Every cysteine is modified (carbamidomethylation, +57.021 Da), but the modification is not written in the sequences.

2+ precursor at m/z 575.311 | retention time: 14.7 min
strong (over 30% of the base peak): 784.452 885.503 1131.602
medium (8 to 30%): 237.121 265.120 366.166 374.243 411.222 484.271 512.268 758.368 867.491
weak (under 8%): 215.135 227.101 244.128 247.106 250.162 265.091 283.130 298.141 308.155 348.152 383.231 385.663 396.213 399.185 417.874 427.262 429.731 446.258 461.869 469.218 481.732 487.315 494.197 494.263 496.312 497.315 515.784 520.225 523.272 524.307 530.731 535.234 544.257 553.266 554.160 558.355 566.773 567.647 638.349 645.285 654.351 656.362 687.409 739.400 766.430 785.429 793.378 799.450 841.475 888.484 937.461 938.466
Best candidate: TYTPEAILNK (high, 99%)
Modifications: none
Molecular formula: C52H84N12O17
Calculated monoisotopic mass: 1148.6077 Da
Matched intensity: 68%
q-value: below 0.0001
Source protein: Peroxisomal hydratase-dehydrogenase-epimerase (FOX2, Q02207)
Organism: Saccharomyces cerevisiae
Peaks accounted for: 227.10 [internal PE], 237.12 [a(2)], 244.13 [y(2)-17], 247.11 [b(2)-18], 265.12 [b(2)], 298.14 [internal PEA], 348.15 [b(3)-18], 366.17 [b(3)], 374.24 [y(3)], 399.19 [internal TPEA], 411.22 [internal PEAI], 487.32 [y(4)], 515.78 [y(9)-18^2], 524.31 [internal PEAIL], 558.36 [y(5)], 638.35 [internal PEAILN], 645.29 [b(6)-18], 687.41 [y(6)], 758.37 [b(7)-18], 784.45 [y(7)], 867.49 [y(8)-18], 885.50 [y(8)]

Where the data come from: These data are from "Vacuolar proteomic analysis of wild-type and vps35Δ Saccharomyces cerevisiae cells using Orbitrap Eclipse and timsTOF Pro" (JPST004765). Taxonomy: Saccharomyces cerevisiae. Experimental condition: strain: BY4741; material: isolated vacuoles; genotype: wild type; time: stationary phase. The protease here was trypsin.